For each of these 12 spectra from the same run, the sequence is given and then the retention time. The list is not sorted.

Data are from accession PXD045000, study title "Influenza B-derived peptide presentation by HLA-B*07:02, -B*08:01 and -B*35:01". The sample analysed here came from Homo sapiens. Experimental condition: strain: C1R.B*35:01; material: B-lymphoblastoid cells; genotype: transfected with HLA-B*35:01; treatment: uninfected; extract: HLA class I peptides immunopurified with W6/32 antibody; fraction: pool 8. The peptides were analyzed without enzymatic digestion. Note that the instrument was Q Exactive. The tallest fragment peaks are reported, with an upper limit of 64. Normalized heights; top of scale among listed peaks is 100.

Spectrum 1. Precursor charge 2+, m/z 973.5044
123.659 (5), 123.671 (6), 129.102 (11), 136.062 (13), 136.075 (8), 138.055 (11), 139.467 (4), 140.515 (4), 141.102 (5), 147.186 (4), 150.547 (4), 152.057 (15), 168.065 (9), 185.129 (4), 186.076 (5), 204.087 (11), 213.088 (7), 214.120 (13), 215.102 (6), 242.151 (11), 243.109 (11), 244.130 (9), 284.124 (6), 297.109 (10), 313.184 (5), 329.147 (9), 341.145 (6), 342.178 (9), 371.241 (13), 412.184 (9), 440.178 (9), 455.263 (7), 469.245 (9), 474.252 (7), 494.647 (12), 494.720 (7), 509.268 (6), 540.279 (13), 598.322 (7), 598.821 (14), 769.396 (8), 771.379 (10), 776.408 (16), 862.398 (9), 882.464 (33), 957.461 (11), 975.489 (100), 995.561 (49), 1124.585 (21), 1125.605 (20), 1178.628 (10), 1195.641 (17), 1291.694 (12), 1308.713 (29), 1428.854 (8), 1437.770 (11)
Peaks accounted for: 297.109 -> y2, 284.124 -> b3, 412.184 -> b4, 540.279 -> b5, 769.396 -> b7, 882.464 -> b8, 995.561 -> b9, 1124.585 -> b10, 1195.641 -> b11, 598.322 -> b11^2, 1308.713 -> b12, 1178.628 -> b11-NH3, 1291.694 -> b12-NH3, 141.102 -> a2, 329.147 -> internal NVD, 341.145 -> internal PDQ, 342.178 -> internal QNV, 455.263 -> internal LQNV, 469.245 -> internal PDQK, 136.075 -> immonium Y
Candidate: APDQKTQLIEALQNVDY, probability 99%
RT (min): 65.0

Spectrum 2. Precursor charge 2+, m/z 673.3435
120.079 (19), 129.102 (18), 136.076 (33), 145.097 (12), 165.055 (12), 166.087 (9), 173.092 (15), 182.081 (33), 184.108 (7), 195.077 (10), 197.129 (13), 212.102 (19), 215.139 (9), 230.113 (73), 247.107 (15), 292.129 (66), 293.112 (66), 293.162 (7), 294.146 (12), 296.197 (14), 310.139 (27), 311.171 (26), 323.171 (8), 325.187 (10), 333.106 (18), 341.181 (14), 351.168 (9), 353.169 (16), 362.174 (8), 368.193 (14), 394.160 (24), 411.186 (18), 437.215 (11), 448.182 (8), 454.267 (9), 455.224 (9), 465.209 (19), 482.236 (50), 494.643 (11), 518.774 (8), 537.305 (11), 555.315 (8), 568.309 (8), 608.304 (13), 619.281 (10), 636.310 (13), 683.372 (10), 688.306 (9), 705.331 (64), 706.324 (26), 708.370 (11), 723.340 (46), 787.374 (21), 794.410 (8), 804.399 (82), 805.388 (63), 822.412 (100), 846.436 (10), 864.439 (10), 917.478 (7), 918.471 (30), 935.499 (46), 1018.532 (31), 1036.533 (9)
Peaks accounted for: 182.081 -> y1, 310.139 -> y2, 411.186 -> y3, 864.439 -> y8, 212.102 -> b2, 311.171 -> b3, 368.193 -> b4, 482.236 -> b5, 636.310 -> b7, 723.340 -> b8, 822.412 -> b9, 935.499 -> b10, 1036.533 -> b11, 292.129 -> y2-H2O, 293.112 -> y2-NH3, 394.160 -> y3-NH3, 846.436 -> y8-H2O, 195.077 -> b2-NH3, 293.162 -> b3-H2O, 294.146 -> b3-NH3, 351.168 -> b4-NH3, 465.209 -> b5-NH3, 619.281 -> b7-NH3, 705.331 -> b8-H2O, 706.324 -> b8-NH3, 804.399 -> b9-H2O, 805.388 -> b9-NH3, 917.478 -> b10-H2O, 918.471 -> b10-NH3, 1018.532 -> b11-H2O, 184.108 -> a2, 794.410 -> a9, 197.129 -> internal PV, 215.139 -> internal LT, 230.113 -> internal TQ, 341.181 -> internal PGSV, 454.267 -> internal PGSVL, 555.315 -> internal PGSVLT, 136.076 -> immonium Y
Candidate: NPVGNPGSVLTQY, probability 99%
RT (min): 56.2

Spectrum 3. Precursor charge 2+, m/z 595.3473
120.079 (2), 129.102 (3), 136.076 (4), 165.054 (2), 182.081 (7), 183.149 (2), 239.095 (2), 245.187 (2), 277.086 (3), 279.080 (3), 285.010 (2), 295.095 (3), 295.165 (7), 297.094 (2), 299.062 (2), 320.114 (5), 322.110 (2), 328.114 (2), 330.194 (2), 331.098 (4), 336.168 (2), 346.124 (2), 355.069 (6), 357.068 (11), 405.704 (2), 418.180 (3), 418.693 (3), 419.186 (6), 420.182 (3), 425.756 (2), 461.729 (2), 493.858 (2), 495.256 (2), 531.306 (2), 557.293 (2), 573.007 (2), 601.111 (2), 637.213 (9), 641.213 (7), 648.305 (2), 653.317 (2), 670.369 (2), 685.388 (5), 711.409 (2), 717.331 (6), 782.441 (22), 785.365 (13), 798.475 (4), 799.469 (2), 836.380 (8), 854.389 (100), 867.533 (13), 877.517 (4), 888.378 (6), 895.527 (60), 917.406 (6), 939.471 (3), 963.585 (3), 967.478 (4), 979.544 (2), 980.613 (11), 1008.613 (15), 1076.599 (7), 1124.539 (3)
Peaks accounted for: 182.081 -> y1, 295.165 -> y2, 979.544 -> y8, 1076.599 -> y9, 711.409 -> b6, 782.441 -> b7, 895.527 -> b8, 1008.613 -> b9, 877.517 -> b8-H2O, 183.149 -> a2, 867.533 -> a8, 980.613 -> a9, 136.076 -> immonium Y
Candidate: LPKKEDALLY, probability 99%
RT (min): 35.1

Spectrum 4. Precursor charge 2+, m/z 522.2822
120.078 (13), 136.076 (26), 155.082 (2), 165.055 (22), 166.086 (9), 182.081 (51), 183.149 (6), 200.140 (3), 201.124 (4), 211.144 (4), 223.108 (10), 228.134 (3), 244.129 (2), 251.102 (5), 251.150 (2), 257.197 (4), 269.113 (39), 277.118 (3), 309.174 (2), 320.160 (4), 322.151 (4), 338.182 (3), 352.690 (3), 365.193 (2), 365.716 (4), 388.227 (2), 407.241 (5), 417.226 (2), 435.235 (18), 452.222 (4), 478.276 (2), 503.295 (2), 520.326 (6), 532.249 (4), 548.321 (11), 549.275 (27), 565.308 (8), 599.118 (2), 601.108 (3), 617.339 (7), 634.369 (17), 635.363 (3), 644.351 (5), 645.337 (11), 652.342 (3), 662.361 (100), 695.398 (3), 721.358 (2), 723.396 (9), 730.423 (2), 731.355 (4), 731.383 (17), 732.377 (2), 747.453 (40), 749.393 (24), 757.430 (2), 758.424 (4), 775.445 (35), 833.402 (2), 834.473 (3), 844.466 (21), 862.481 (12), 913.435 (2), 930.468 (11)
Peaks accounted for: 182.081 -> y1, 269.113 -> y2, 930.468 -> y8, 211.144 -> b2, 435.235 -> b4, 548.321 -> b5, 662.361 -> b6, 775.445 -> b7, 388.227 -> b7^2, 862.481 -> b8, 251.102 -> y2-H2O, 913.435 -> y8-NH3, 417.226 -> b4-H2O, 644.351 -> b6-H2O, 645.337 -> b6-NH3, 757.430 -> b7-H2O, 758.424 -> b7-NH3, 844.466 -> b8-H2O, 183.149 -> a2, 407.241 -> a4, 520.326 -> a5, 634.369 -> a6, 747.453 -> a7, 200.140 -> internal LN-CO, 201.124 -> internal IS, 228.134 -> internal LN, 251.150 -> internal HL, 322.151 -> internal PSH, 338.182 -> internal SHL, 365.193 -> internal HLN, 452.222 -> internal SHLN, 478.276 -> internal HLNI, 549.275 -> internal PSHLN, 136.076 -> immonium Y
Candidate: LPSHLNISY, probability 99%
RT (min): 45.1

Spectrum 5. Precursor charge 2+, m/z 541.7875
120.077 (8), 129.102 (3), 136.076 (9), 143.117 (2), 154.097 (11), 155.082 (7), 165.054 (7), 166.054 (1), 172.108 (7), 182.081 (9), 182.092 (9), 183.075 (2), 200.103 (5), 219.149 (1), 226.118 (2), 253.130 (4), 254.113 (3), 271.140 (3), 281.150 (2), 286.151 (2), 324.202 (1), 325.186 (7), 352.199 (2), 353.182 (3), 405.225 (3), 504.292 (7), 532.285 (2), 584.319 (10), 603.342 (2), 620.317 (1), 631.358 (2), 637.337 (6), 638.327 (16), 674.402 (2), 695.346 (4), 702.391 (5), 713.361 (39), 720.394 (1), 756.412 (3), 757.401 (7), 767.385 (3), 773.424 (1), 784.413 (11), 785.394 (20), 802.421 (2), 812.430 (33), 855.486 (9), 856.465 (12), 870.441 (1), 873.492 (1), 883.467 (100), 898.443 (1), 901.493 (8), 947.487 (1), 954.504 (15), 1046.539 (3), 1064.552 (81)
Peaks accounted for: 182.081 -> y1, 281.150 -> y2, 584.319 -> y4, 713.361 -> y5, 812.430 -> y6, 883.467 -> y7, 954.504 -> y8, 200.103 -> b2, 271.140 -> b3, 802.421 -> b7, 901.493 -> b8, 695.346 -> y5-H2O, 182.092 -> b2-H2O, 183.075 -> b2-NH3, 253.130 -> b3-H2O, 254.113 -> b3-NH3, 352.199 -> b4-H2O, 353.182 -> b4-NH3, 637.337 -> b6-H2O, 638.327 -> b6-NH3, 784.413 -> b7-H2O, 785.394 -> b7-NH3, 172.108 -> a2, 873.492 -> a8, 286.151 -> internal ER, 532.285 -> internal VERF, 136.076 -> immonium Y
Candidate: QAAVERFVY, probability 99%
RT (min): 41.6

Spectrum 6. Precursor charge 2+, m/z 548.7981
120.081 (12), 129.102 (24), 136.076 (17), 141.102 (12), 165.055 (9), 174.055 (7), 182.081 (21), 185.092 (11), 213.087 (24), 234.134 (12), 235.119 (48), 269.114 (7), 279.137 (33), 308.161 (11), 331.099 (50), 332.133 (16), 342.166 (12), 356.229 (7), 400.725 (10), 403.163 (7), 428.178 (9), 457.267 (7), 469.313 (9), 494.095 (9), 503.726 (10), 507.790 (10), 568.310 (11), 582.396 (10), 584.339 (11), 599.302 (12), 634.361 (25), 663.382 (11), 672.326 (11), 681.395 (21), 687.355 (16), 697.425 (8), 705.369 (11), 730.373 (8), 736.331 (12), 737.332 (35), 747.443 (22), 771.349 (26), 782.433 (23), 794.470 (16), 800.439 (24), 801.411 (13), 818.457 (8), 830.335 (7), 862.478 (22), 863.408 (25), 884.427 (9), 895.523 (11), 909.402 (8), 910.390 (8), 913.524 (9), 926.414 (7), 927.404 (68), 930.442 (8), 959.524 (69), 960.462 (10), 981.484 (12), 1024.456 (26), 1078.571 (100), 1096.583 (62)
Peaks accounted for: 279.137 -> y2, 634.361 -> y6, 747.443 -> y7, 862.478 -> y8, 959.524 -> y9, 235.119 -> b2, 705.369 -> b7, 818.457 -> b8, 895.523 -> y9-CH4SO, 332.133 -> b3-H2O, 687.355 -> b7-H2O, 800.439 -> b8-H2O, 400.725 -> b8-H2O^2, 913.524 -> b9-H2O, 457.267 -> b9-H2O^2, 1096.583 -> parent, 356.229 -> internal IGGK, 568.310 -> internal PDIGGK
Candidate: HPDIGGKIIM(ox), probability 99%
RT (min): 30.6

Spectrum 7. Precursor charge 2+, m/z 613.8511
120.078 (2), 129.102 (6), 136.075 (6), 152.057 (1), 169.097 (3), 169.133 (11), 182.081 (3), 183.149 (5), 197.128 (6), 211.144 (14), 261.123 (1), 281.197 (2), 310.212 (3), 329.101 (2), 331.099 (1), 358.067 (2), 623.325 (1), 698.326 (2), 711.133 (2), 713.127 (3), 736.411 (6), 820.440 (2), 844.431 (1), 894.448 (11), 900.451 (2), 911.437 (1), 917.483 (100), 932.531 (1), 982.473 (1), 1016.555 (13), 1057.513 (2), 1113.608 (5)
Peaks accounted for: 182.081 -> y1, 820.440 -> y7, 917.483 -> y8, 1016.555 -> y9, 1113.608 -> y10, 211.144 -> b2, 310.212 -> b3, 932.531 -> b9, 900.451 -> y8-NH3, 183.149 -> a2, 169.133 -> internal PV-CO, 197.128 -> internal PV, 623.325 -> internal PGRTPN, 136.075 -> immonium Y
Candidate: IPVPGRTPNLY, probability 99%
RT (min): 45.2

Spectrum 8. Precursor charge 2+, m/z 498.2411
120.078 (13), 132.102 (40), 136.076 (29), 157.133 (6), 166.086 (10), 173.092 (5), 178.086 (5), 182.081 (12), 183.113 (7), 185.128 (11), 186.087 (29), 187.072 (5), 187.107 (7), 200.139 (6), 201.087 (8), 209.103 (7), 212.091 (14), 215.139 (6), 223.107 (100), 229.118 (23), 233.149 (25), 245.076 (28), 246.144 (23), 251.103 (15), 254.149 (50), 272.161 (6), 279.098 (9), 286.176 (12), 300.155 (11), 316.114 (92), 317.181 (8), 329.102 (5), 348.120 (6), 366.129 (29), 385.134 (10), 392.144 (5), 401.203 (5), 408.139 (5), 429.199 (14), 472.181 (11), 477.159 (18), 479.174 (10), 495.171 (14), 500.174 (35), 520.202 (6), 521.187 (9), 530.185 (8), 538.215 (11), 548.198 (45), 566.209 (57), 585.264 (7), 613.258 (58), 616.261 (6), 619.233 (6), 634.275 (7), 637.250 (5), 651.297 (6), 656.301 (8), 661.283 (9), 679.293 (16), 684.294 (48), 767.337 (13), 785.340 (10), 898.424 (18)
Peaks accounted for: 132.102 -> y1, 246.144 -> y2, 317.181 -> y3, 251.103 -> b2, 366.129 -> b3, 495.171 -> b4, 566.209 -> b5, 679.293 -> b6, 229.118 -> y2-NH3, 300.155 -> y3-NH3, 348.120 -> b3-H2O, 477.159 -> b4-H2O, 548.198 -> b5-H2O, 661.283 -> b6-H2O, 223.107 -> a2, 538.215 -> a5, 651.297 -> a6, 316.114 -> internal DEA, 408.139 -> internal YDE, 429.199 -> internal DEAI, 479.174 -> internal YDEA, 136.076 -> immonium Y
Candidate: SYDEAIANL, probability 99%
RT (min): 57.4

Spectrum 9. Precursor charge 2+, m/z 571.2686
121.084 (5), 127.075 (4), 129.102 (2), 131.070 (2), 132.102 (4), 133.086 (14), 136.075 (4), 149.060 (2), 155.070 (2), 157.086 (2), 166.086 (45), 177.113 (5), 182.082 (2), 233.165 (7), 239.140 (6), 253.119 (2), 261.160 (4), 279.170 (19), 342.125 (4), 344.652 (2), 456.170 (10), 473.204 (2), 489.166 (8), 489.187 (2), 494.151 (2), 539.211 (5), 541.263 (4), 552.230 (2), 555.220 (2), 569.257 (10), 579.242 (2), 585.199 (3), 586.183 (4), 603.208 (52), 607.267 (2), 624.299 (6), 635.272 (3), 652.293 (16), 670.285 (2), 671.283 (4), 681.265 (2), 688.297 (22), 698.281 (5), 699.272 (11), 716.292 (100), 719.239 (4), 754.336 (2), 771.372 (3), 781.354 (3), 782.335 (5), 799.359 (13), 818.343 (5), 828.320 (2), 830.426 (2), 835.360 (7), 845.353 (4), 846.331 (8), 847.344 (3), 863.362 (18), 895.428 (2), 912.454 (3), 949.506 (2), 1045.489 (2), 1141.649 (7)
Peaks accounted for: 166.086 -> y1, 279.170 -> y2, 489.166 -> b4, 603.208 -> b5, 716.292 -> b6, 863.362 -> b7, 261.160 -> y2-H2O, 539.211 -> b5-CH4SO, 585.199 -> b5-H2O, 586.183 -> b5-NH3, 652.293 -> b6-CH4SO, 698.281 -> b6-H2O, 699.272 -> b6-NH3, 799.359 -> b7-CH4SO, 845.353 -> b7-H2O, 846.331 -> b7-NH3, 688.297 -> a6, 835.360 -> a7, 456.170 -> internal PDEN, 569.257 -> internal PDENI
Candidate: M(ox)PDENIFLF, probability 99%
RT (min): 76.7

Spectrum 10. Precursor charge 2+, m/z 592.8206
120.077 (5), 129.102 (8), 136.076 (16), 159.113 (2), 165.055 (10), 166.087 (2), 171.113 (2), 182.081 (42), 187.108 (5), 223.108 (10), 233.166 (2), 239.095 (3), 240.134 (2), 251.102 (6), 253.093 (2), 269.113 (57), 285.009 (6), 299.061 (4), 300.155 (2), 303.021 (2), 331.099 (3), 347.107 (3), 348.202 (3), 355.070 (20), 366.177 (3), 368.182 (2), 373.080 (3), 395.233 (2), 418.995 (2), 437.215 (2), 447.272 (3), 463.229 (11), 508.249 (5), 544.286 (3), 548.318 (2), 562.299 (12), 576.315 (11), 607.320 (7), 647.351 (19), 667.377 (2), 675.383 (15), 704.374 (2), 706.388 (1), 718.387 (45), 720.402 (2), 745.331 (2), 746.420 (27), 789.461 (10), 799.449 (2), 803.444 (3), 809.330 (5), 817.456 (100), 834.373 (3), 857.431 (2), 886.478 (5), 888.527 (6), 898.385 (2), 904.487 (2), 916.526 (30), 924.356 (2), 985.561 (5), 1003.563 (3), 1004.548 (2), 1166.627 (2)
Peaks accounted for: 182.081 -> y1, 269.113 -> y2, 368.182 -> y3, 447.272 -> b4, 562.299 -> b5, 675.383 -> b6, 746.420 -> b7, 817.456 -> b8, 916.526 -> b9, 1003.563 -> b10, 251.102 -> y2-H2O, 544.286 -> b5-H2O, 799.449 -> b8-H2O, 789.461 -> a8, 888.527 -> a9, 159.113 -> internal VS-CO, 171.113 -> internal AV, 187.108 -> internal VS, 253.093 -> internal HD, 300.155 -> internal DIA, 348.202 -> internal PIH, 366.177 -> internal IHD, 437.215 -> internal HDIA, 463.229 -> internal PIHD, 576.315 -> internal PIHDI, 647.351 -> internal PIHDIA, 136.076 -> immonium Y
Candidate: VPIHDIAAVSY, probability 99%
RT (min): 46.7

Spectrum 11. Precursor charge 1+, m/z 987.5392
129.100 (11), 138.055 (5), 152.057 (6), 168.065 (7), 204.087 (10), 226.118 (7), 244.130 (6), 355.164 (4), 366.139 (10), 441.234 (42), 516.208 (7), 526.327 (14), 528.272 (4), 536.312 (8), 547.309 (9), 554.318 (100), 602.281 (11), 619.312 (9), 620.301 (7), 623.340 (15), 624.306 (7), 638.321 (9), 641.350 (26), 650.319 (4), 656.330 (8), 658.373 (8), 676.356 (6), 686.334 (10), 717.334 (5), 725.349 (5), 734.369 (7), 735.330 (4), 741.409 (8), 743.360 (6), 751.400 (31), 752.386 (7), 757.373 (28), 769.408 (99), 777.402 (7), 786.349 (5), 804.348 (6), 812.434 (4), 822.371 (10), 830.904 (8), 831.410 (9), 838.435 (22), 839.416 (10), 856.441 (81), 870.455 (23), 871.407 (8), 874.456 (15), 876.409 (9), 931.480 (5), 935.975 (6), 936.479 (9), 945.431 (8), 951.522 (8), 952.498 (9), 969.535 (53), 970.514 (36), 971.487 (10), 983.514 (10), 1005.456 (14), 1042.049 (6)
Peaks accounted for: 547.309 -> y5, 676.356 -> y6, 777.402 -> y7, 874.456 -> y8, 441.234 -> b4, 554.318 -> b5, 641.350 -> b6, 769.408 -> b7, 856.441 -> b8, 536.312 -> b5-H2O, 623.340 -> b6-H2O, 751.400 -> b7-H2O, 752.386 -> b7-NH3, 838.435 -> b8-H2O, 839.416 -> b8-NH3, 526.327 -> a5, 741.409 -> a7, 969.535 -> parent-H2O, 970.514 -> parent-NH3, 656.330 -> internal PTEISQ
Candidate: LPTEISQSL, probability 99%
RT (min): 54.7

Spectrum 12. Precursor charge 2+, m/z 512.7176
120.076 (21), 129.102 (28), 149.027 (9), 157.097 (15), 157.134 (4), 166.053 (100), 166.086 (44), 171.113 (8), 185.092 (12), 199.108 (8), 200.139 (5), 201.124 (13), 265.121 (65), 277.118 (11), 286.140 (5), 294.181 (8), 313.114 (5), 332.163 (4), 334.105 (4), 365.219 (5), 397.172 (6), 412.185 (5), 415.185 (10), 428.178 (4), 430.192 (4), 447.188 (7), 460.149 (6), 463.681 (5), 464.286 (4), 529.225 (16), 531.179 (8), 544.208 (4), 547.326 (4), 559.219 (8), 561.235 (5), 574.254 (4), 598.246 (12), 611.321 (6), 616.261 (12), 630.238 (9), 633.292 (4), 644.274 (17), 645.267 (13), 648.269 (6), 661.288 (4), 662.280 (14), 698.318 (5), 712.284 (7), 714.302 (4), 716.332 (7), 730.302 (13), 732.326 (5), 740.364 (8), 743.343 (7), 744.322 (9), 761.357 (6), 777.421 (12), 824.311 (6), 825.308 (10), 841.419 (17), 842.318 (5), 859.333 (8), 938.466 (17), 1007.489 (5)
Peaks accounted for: 166.086 -> y1, 199.108 -> b2, 286.140 -> b3, 415.185 -> b4, 529.225 -> b5, 616.261 -> b6, 730.302 -> b7, 859.333 -> b8, 277.118 -> y2-H2O, 397.172 -> b4-H2O, 598.246 -> b6-H2O, 712.284 -> b7-H2O, 842.318 -> b8-NH3, 171.113 -> a2, 428.178 -> internal PSEN
Candidate: TPSENSNEF, probability 99%
Likely interfering peptide: SPTEM(ox)VAKF (2+), giving 185.092 -> b2, 294.181 -> y2, 365.219 -> y3, 464.286 -> y4, 611.321 -> y5, 661.288 -> b6, 732.326 -> b7, 740.364 -> y6, 841.419 -> y7, 938.466 -> y8
RT (min): 32.2